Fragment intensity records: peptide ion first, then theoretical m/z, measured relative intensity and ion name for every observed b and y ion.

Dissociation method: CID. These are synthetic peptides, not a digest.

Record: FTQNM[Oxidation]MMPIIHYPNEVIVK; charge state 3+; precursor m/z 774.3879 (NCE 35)
mass=246.181, height=20 y2
mass=249.123, height=30 b2
mass=359.265, height=60 y3
mass=377.182, height=20 b3
mass=458.334, height=40 y4
mass=491.225, height=40 b4
mass=549.801, height=170 y9++
mass=587.376, height=50 y5
mass=606.343, height=120 y10++
mass=638.260, height=70 b5
mass=662.885, height=40 y11++
mass=680.814, height=100 b11++
mass=701.419, height=50 y6
mass=711.411, height=999 y12++
mass=798.472, height=310 y7
mass=810.872, height=60 b13++
mass=842.452, height=330 y14++
mass=867.894, height=20 b14++
mass=900.341, height=120 b7
mass=915.969, height=400 y15++
mass=932.415, height=30 b15++
mass=961.535, height=210 y8
mass=972.991, height=999 y16++
mass=981.949, height=30 b16++
mass=997.394, height=50 b8
mass=1037.020, height=350 y17++
mass=1038.491, height=160 b17++
mass=1088.025, height=80 b18++
mass=1098.594, height=100 y9
mass=1110.478, height=40 b9
mass=1211.678, height=30 y10
mass=1223.562, height=40 b10
mass=1421.815, height=20 y12

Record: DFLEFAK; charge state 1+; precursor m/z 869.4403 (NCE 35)
mass=263.103, height=80 b2
mass=365.218, height=470 y3
mass=376.187, height=180 b3
mass=494.261, height=230 y4
mass=505.229, height=380 b4
mass=607.345, height=340 y5
mass=652.298, height=320 b5
mass=723.335, height=390 b6
mass=754.413, height=999 y6

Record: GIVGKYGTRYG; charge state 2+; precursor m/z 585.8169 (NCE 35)
mass=171.113, height=20 b2
mass=228.152, height=20 b5++
mass=239.103, height=10 y2
mass=270.181, height=80 b3
mass=327.203, height=60 b4
mass=395.204, height=40 y3
mass=422.719, height=80 y7++
mass=451.230, height=310 y8++
mass=455.298, height=60 b5
mass=466.769, height=230 b9++
mass=496.251, height=70 y4
mass=500.764, height=589 y9++
mass=548.301, height=170 b10++
mass=553.273, height=519 y5
mass=557.306, height=50 y10++
mass=618.361, height=160 b6
mass=675.382, height=30 b7
mass=716.336, height=999 y6
mass=776.430, height=20 b8
mass=844.431, height=120 y7
mass=901.453, height=370 y8
mass=932.531, height=10 b9
mass=1000.521, height=100 y9

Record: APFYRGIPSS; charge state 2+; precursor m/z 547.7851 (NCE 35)
mass=169.097, height=10 b2
mass=290.135, height=450 y3
mass=316.166, height=10 b3
mass=403.219, height=30 y4
mass=451.748, height=80 b8++
mass=460.240, height=20 y5
mass=463.740, height=50 y8++
mass=479.229, height=10 b4
mass=495.264, height=110 b9++
mass=512.267, height=210 y9++
mass=616.341, height=20 y6
mass=635.330, height=30 b5
mass=692.352, height=20 b6
mass=779.405, height=50 y7
mass=805.436, height=999 b7
mass=926.473, height=80 y8

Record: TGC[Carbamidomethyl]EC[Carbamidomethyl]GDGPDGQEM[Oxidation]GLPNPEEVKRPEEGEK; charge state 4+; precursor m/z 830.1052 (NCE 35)
mass=319.107, height=20 b3
mass=422.712, height=10 y7++
mass=448.150, height=70 b4
mass=462.219, height=20 y4
mass=536.293, height=10 y9++
mass=546.609, height=130 y14+++
mass=584.304, height=30 y15+++
mass=591.262, height=10 y5
mass=600.815, height=10 y10++
mass=608.180, height=70 b5
mass=652.323, height=80 y17+++
mass=665.202, height=40 b6
mass=688.315, height=10 y6
mass=695.337, height=140 y18+++
mass=713.862, height=70 y12++
mass=738.023, height=60 y19+++
mass=757.030, height=210 y20+++
mass=770.884, height=40 y13++
mass=780.229, height=180 b7
mass=795.373, height=30 y21+++
mass=819.410, height=999 y14++
mass=837.250, height=20 b8
mass=846.731, height=200 y23+++
mass=875.952, height=50 y15++
mass=877.369, height=20 b24+++
mass=885.073, height=80 y24+++
mass=904.463, height=689 y16++
mass=952.734, height=30 b26+++
mass=957.424, height=110 y26+++
mass=977.981, height=310 y17++
mass=995.748, height=10 b27+++
mass=1000.438, height=50 y27+++
mass=1042.502, height=220 y18++
mass=1049.330, height=90 b10
mass=1106.351, height=30 b11
mass=1135.042, height=20 y20++
mass=1234.410, height=60 b12
mass=1363.453, height=30 b13
mass=1364.076, height=20 b25++
mass=1567.509, height=20 b15

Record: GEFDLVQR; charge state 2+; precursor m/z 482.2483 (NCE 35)
mass=175.119, height=160 y1
mass=187.071, height=310 b2
mass=303.178, height=410 y2
mass=334.140, height=140 b3
mass=389.216, height=999 y6++
mass=402.246, height=659 y3
mass=449.167, height=120 b4
mass=515.330, height=250 y4
mass=562.251, height=380 b5
mass=630.357, height=509 y5
mass=661.319, height=260 b6
mass=777.425, height=809 y6
mass=789.378, height=200 b7

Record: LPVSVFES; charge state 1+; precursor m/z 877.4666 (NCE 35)
mass=310.213, height=100 b3
mass=382.161, height=70 y3
mass=397.245, height=120 b4
mass=481.229, height=30 y4
mass=496.313, height=440 b5
mass=568.261, height=100 y5
mass=643.381, height=509 b6
mass=667.330, height=20 y6
mass=764.383, height=160 y7
mass=772.424, height=999 b7

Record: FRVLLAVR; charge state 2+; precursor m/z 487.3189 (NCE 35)
mass=175.119, height=400 y1
mass=258.668, height=10 b4++
mass=274.187, height=40 y2
mass=304.177, height=230 b2
mass=345.224, height=120 y3
mass=350.729, height=50 b6++
mass=400.263, height=10 b7++
mass=403.245, height=40 b3
mass=413.785, height=100 y7++
mass=458.309, height=260 y4
mass=516.329, height=60 b4
mass=571.393, height=410 y5
mass=629.413, height=170 b5
mass=670.461, height=999 y6
mass=700.450, height=500 b6
mass=799.519, height=749 b7

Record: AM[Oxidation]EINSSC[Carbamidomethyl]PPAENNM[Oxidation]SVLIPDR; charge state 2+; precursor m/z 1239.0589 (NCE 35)
mass=387.199, height=390 y3
mass=461.206, height=30 b4
mass=500.283, height=100 y4
mass=575.249, height=10 b5
mass=613.367, height=140 y5
mass=662.281, height=20 b6
mass=712.435, height=70 y6
mass=749.313, height=20 b7
mass=784.891, height=80 y14++
mass=799.467, height=80 y7
mass=909.344, height=130 b8
mass=946.503, height=80 y8
mass=1008.959, height=40 y18++
mass=1060.546, height=90 y9
mass=1065.501, height=20 y19++
mass=1103.450, height=10 b10
mass=1130.023, height=20 y20++
mass=1174.589, height=310 y10
mass=1203.540, height=40 y21++
mass=1303.631, height=180 y11
mass=1374.668, height=20 y12
mass=1471.721, height=40 y13
mass=1531.615, height=30 b14
mass=1568.774, height=999 y14
mass=1678.651, height=10 b15
mass=1728.804, height=110 y15
mass=1765.683, height=10 b16
mass=1815.836, height=90 y16
mass=1864.751, height=130 b17
mass=1902.868, height=60 y17
mass=1977.835, height=140 b18

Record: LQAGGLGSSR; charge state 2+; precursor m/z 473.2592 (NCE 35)
mass=242.150, height=380 b2
mass=262.151, height=20 y2
mass=313.187, height=130 b3
mass=349.183, height=30 y3
mass=370.208, height=20 b4
mass=406.204, height=150 y4
mass=416.717, height=80 y9++
mass=427.230, height=10 b5
mass=519.289, height=30 y5
mass=540.314, height=60 b6
mass=576.310, height=50 y6
mass=633.331, height=240 y7
mass=704.369, height=999 y8

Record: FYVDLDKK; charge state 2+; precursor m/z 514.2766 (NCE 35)
mass=147.113, height=10 y1
mass=275.208, height=360 y2
mass=311.139, height=390 b2
mass=359.211, height=30 y6++
mass=390.235, height=30 y3
mass=410.207, height=60 b3
mass=441.224, height=110 b7++
mass=503.319, height=150 y4
mass=525.234, height=50 b4
mass=618.346, height=330 y5
mass=638.318, height=40 b5
mass=717.414, height=999 y6
mass=753.345, height=330 b6
mass=880.477, height=70 y7
mass=881.440, height=50 b7

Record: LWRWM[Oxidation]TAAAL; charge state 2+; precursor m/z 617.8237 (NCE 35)
mass=203.139, height=60 y2
mass=274.176, height=60 y3
mass=300.171, height=40 b2
mass=345.213, height=50 y4
mass=395.197, height=10 b5++
mass=445.721, height=40 b6++
mass=446.261, height=110 y5
mass=456.272, height=80 b3
mass=468.242, height=40 y8++
mass=481.239, height=70 b7++
mass=516.758, height=230 b8++
mass=552.276, height=999 b9++
mass=561.282, height=170 y9++
mass=593.296, height=60 y6
mass=642.351, height=60 b4
mass=779.376, height=60 y7
mass=789.386, height=230 b5
mass=890.434, height=50 b6
mass=935.477, height=60 y8
mass=961.471, height=110 b7
mass=1032.508, height=210 b8
mass=1103.546, height=50 b9
mass=1121.556, height=20 y9

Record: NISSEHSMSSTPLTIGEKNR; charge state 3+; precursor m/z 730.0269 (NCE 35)
mass=209.132, height=10 y3++
mass=228.134, height=40 b2
mass=273.653, height=20 y4++
mass=289.162, height=20 y2
mass=302.164, height=40 y5++
mass=315.166, height=30 b3
mass=334.654, height=10 b6++
mass=358.706, height=70 y6++
mass=378.170, height=20 b7++
mass=402.198, height=30 b4
mass=409.230, height=60 y7++
mass=417.257, height=80 y3
mass=443.690, height=30 b8++
mass=487.206, height=60 b9++
mass=514.298, height=330 y9++
mass=530.722, height=60 b10++
mass=531.241, height=40 b5
mass=546.299, height=100 y4
mass=564.822, height=70 y10++
mass=581.246, height=110 b11++
mass=603.321, height=410 y5
mass=608.338, height=90 y11++
mass=629.772, height=100 b12++
mass=651.854, height=130 y12++
mass=668.300, height=150 b6
mass=686.314, height=190 b13++
mass=716.405, height=200 y6
mass=717.375, height=320 y13++
mass=736.838, height=20 b14++
mass=755.332, height=40 b7
mass=760.891, height=220 y14++
mass=793.380, height=30 b15++
mass=817.453, height=200 y7
mass=821.891, height=30 b16++
mass=829.420, height=340 y15++
mass=886.372, height=70 b8
mass=893.941, height=60 y16++
mass=930.537, height=120 y8
mass=937.457, height=290 y17++
mass=950.459, height=40 b18++
mass=973.404, height=60 b9
mass=980.973, height=999 y18++
mass=1007.481, height=40 b19++
mass=1027.589, height=190 y9
mass=1037.515, height=20 y19++
mass=1060.436, height=30 b10
mass=1128.637, height=20 y10
mass=1161.484, height=70 b11
mass=1215.669, height=30 y11
mass=1302.701, height=10 y12
mass=1371.621, height=10 b13

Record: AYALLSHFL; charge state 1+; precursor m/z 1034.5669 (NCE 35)
mass=416.229, height=80 y3
mass=503.261, height=90 y4
mass=532.313, height=40 b5
mass=616.345, height=50 y5
mass=619.345, height=20 b6
mass=729.429, height=70 y6
mass=756.404, height=230 b7
mass=800.466, height=90 y7
mass=903.472, height=999 b8